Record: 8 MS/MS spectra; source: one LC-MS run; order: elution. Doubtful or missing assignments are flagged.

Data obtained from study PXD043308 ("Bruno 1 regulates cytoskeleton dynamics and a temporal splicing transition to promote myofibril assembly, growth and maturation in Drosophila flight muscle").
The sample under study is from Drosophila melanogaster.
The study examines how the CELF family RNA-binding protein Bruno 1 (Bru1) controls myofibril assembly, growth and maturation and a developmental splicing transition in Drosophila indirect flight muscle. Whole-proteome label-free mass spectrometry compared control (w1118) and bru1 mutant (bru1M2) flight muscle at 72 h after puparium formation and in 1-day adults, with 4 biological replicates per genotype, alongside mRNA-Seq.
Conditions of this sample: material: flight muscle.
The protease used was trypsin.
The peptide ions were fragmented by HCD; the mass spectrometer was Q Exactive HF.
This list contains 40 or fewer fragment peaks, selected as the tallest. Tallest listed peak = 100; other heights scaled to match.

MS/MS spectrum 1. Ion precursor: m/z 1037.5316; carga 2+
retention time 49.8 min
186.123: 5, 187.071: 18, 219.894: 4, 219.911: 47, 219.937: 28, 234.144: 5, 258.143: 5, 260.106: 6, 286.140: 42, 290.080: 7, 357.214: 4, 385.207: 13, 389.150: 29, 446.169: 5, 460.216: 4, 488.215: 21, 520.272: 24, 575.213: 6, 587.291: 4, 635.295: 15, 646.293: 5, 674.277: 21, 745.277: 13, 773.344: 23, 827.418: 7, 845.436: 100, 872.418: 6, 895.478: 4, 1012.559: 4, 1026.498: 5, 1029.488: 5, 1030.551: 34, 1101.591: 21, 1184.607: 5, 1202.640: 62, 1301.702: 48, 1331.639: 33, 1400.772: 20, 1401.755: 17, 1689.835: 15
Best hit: GEVVC(cam)EVVTAK(cam)PLDASQSK (75%)
Peak identities: [(234.14, "y2"), (520.27, "y5"), (635.30, "y6"), (845.44, "y8"), (1030.55, "y9"), (1101.59, "y10"), (1202.64, "y11"), (1301.70, "y12"), (1400.77, "y13"), (1689.84, "y15"), (187.07, "b2"), (286.14, "b3"), (385.21, "b4"), (674.28, "b6"), (773.34, "b7"), (872.42, "b8"), (827.42, "y8-H2O"), (1026.50, "b10-H2O"), (258.14, "a3"), (357.21, "a4"), (260.11, "int(VC(cam))"), (290.08, "int(C(cam)E)"), (389.15, "int(VC(cam)E)"), (488.22, "int(EVVC(cam))")]

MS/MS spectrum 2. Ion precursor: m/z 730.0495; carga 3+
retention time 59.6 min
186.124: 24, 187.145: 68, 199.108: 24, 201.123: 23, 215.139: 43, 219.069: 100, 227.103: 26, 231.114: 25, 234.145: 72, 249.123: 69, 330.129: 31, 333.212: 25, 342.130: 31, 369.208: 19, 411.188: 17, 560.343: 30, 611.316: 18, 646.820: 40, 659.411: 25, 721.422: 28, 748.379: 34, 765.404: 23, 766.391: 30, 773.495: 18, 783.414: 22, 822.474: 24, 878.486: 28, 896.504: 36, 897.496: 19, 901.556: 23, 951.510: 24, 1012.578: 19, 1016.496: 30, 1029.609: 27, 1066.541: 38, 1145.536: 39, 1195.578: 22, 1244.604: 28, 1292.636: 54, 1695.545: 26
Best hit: EFALK(cam)HLPEDETFQLVSK (45%); alternatively EFALKH(cam)LPEDETFQLVSK (20%); alternatively E(cam)FALKHLPEDETFQLVSK (5%)
Peak identities, assuming the first: [(234.15, "y2"), (333.21, "y3"), (721.42, "y6"), (822.47, "y7"), (951.51, "y8"), (1066.54, "y9"), (1195.58, "y10"), (1292.64, "y11"), (646.82, "y11²⁺"), (783.41, "b6"), (896.50, "b7"), (215.14, "y4-NH3²⁺"), (765.40, "b6-H2O"), (766.39, "b6-NH3"), (878.49, "b7-H2O"), (249.12, "a2"), (199.11, "int(PE-CO)"), (227.10, "int(PE)"), (342.13, "int(PED)")]

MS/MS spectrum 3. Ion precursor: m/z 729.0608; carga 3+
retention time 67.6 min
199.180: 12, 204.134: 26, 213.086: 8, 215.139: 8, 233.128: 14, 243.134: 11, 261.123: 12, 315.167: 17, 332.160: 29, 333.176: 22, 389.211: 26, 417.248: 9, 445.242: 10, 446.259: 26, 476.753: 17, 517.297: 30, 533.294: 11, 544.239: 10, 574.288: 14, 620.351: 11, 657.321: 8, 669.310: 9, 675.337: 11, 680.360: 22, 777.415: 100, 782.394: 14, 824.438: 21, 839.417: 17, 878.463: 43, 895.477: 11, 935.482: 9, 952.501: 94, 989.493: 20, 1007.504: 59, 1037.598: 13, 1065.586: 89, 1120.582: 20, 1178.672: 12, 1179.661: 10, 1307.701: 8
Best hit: GLIQAHGFQLIETPYALEGK (99%)
Modified residues: none
Peak identities: [(204.13, "y2"), (333.18, "y3"), (446.26, "y4"), (517.30, "y5"), (680.36, "y6"), (777.42, "y7"), (389.21, "y7²⁺"), (878.46, "y8"), (1007.50, "y9"), (1120.58, "y10"), (620.35, "b6"), (824.44, "b8"), (952.50, "b9"), (476.75, "b9²⁺"), (1065.59, "b10"), (533.29, "b10²⁺"), (1178.67, "b11"), (1307.70, "b12"), (315.17, "y3-H2O"), (989.49, "y9-H2O"), (935.48, "b9-NH3"), (215.14, "int(IE-CO)"), (233.13, "int(PY-CO)"), (243.13, "int(IE)"), (261.12, "int(PY)"), (332.16, "int(PYA)"), (445.24, "int(PYAL)"), (574.29, "int(PYALE)")]

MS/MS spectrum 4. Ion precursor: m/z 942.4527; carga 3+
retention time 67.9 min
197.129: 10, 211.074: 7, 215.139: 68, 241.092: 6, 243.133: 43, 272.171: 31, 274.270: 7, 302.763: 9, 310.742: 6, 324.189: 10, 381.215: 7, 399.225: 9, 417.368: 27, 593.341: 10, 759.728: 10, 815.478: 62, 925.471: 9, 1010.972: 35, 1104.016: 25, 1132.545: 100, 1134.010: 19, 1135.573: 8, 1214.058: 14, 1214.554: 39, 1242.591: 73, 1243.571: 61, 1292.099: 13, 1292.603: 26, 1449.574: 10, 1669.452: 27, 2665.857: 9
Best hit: EIVGYGWN(-nh3)GTAC(cam)YADRVDYPLPAVR (35%)
Peak identities: [(815.48, "y7"), (593.34, "y10²⁺"), (1010.97, "y18²⁺"), (1104.02, "y19²⁺"), (1132.55, "y20²⁺"), (1214.06, "y21²⁺"), (1242.59, "y22²⁺"), (1292.10, "y23²⁺"), (243.13, "b2"), (399.23, "b4"), (324.19, "b3-H2O"), (381.22, "b4-H2O"), (215.14, "a2"), (1292.60, "y23²⁺ M+1")]

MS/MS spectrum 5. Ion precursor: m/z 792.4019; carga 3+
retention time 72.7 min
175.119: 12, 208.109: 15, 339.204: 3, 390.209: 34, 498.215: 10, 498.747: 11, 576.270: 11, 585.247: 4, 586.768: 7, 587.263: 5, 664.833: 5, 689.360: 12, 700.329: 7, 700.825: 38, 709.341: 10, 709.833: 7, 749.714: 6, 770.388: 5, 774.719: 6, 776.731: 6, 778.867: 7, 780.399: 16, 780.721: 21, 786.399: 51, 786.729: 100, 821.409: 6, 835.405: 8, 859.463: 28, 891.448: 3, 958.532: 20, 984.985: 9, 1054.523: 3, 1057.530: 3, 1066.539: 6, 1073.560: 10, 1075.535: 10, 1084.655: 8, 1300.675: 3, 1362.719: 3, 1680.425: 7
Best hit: QPLQQSELINLDVGLIADSQR and a calcium ion in place of two protons (+37.947 Da), position not fixed by the fragments (90%)
Peak identities: [(175.12, "y1"), (390.21, "y3"), (576.27, "y5"), (689.36, "y6"), (859.46, "y8"), (958.53, "y9"), (1073.56, "y10"), (1300.68, "y12"), (1075.54, "y19²⁺"), (749.71, "y20³⁺"), (339.20, "b3"), (1066.54, "y19-H2O²⁺"), (208.11, "b2-H2O"), (786.40, "precursor-H2O³⁺"), (786.73, "precursor-NH3³⁺")]

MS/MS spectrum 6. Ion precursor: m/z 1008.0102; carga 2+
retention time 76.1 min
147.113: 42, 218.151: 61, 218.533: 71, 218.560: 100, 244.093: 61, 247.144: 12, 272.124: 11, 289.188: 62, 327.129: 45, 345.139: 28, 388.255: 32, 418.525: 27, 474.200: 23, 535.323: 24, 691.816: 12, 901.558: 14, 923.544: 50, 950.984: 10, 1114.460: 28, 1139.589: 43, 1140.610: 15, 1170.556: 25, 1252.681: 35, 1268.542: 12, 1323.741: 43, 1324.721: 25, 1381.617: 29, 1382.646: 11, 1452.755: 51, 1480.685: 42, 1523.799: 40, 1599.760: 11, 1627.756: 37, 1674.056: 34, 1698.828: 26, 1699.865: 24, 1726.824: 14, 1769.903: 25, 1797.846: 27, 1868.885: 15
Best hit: DQTFAEALSEPGLVFVAAK plus a sodium ion in place of a proton (+21.982 Da), site not determined (90%)
Peak identities: [(147.11, "y1"), (218.15, "y2"), (289.19, "y3"), (388.26, "y4"), (535.32, "y5"), (901.56, "y9"), (1139.59, "y11"), (1252.68, "y12"), (1323.74, "y13"), (1452.76, "y14"), (1523.80, "y15"), (244.09, "b2"), (345.14, "b3"), (1114.46, "b10"), (1268.54, "b12"), (1381.62, "b13"), (1480.69, "b14"), (1627.76, "b15"), (1726.82, "b16"), (1797.85, "b17"), (1868.89, "b18"), (327.13, "b3-H2O"), (474.20, "b4-H2O"), (1599.76, "a15"), (1698.83, "a16"), (247.14, "int(VF)"), (272.12, "int(AEA)")]

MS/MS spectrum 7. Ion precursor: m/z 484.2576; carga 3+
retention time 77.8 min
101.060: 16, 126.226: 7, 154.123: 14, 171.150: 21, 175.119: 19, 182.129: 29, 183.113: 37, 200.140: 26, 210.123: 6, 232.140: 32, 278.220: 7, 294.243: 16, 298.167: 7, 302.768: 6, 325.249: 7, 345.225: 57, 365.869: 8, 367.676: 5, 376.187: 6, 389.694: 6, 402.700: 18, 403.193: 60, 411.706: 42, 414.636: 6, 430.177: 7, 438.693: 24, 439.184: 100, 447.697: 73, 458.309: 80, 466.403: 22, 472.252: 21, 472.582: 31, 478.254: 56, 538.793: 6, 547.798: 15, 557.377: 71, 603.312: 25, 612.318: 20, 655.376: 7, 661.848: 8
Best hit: QVESLIADVLLGR plus a calcium ion in place of two protons (+37.947 Da), site not determined (90%)
Peak identities: [(175.12, "y1"), (232.14, "y2"), (345.23, "y3"), (458.31, "y4"), (557.38, "y5"), (547.80, "y10²⁺"), (612.32, "y11²⁺"), (661.85, "y12²⁺"), (538.79, "y10-H2O²⁺"), (603.31, "y11-H2O²⁺"), (210.12, "b2-H2O"), (200.14, "a2"), (478.25, "precursor-H2O³⁺")]

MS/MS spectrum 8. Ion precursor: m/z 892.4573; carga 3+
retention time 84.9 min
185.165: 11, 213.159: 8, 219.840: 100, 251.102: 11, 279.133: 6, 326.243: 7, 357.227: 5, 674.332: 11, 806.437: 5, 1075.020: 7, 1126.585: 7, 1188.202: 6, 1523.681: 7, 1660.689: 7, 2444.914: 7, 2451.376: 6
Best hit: LVLAAGPVGLMQAAC(cam)DVAFDYAHQR picked at isotope +2 (60%)
Peak identities: [(674.33, "y5"), (1523.68, "y13"), (1075.02, "y19²⁺"), (213.16, "b2"), (326.24, "b3"), (185.17, "a2")]